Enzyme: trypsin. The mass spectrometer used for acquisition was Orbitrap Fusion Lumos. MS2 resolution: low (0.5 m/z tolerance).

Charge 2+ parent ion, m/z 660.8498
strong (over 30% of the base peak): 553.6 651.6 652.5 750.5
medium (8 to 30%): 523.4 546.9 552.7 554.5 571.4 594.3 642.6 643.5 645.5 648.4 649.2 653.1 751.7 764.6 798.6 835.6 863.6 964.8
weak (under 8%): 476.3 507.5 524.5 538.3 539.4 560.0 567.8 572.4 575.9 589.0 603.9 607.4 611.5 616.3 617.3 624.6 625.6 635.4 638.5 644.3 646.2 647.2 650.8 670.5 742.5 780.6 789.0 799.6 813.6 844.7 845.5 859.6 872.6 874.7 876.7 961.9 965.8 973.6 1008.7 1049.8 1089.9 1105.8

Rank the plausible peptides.
GLGETLVGAYQGR, almost certain

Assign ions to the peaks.
651.6 (y6), 750.5 (y7), 523.4 (y4), 964.8 (y9), 798.6 (b9), 571.4 (b6), 751.7 (y7 13C), 863.6 (y8), 670.5 (b7), 965.8 (y9 13C), 799.6 (b9 13C), 780.6 (b9-H2O), 524.5 (y4 13C)

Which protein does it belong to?
Uncharacterized protein (SELMODRAFT_233951, D8SG17), residues 1176 to 1188 (not unique: other genes encoding it, 1).

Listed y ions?
y4, y6, y7, y8 and y9.